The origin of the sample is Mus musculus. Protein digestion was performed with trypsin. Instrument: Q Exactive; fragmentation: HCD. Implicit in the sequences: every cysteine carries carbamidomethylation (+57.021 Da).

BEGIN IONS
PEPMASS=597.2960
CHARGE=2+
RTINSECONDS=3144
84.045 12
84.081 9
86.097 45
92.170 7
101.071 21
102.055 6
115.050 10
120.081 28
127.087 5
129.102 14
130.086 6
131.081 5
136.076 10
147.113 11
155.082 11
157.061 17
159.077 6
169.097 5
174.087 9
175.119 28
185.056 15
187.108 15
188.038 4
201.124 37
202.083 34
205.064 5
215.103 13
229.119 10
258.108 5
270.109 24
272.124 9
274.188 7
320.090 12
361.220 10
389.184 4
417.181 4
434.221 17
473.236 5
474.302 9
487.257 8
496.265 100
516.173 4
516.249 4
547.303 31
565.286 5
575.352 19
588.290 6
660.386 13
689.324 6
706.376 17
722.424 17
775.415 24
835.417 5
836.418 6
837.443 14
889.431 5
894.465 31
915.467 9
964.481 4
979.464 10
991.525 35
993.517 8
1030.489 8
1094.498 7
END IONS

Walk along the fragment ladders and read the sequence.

Neutral mass 1192.577 Da (precursor m/z 597.2960, 2+).

y ladder (C-terminus first), start = water + proton (19.018):
y1 175.119: +156.101 = R
y2 274.188: +99.069 = V
y3 434.221: +160.033 = C(+57.02)
y4 547.303: +113.082 = L/I
y5 660.386: +113.083 = L/I
y6 775.415: +115.029 = D
y8 979.464: +204.049 = possibly G + M(+15.99)
y9 1094.498: +115.034 = D
The whole peptide (MH+) lies 99.09 above the last y ion, matching V

Reading the b ions from the N-terminus, with a proton (1.007) as the start:
b2 215.103: +214.096 = possibly D + V
b3 272.124: +57.021 = G

Given the precursor mass, the b ion at 272.124 and the y ion at 775.415 break bonds that are 147.05 apart: M(+15.99)

The matched sequence, VDGM(+15.99)DILCVR, has a theoretical mass of 1192.558 Da. The ladders do not distinguish L from I.

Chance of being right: 90%
Interpreted peaks: 175.119 -> y1+ | 274.188 -> y2+ | 434.221 -> y3+ | 547.303 -> y4+ | 660.386 -> y5+ | 775.415 -> y6+ | 979.464 -> y8+ | 1094.498 -> y9+ | 215.103 -> b2+ | 272.124 -> b3+ | 915.467 -> y8-CH4SO+ | 516.173 -> b5-H2O+ | 187.108 -> a2+ | 565.286 -> p-CH4SO++ | 320.090 -> internal DGM(+15.99) | 86.097 -> immonium L/I
Looks chimeric with: SNPGDFTLSVR [z=2] - 202.083 -> b2+ | 361.220 -> y3+ | 474.302 -> y4+ | 575.352 -> y5+ | 722.424 -> y6+ | 837.443 -> y7+ | 894.465 -> y8+ | 991.525 -> y9+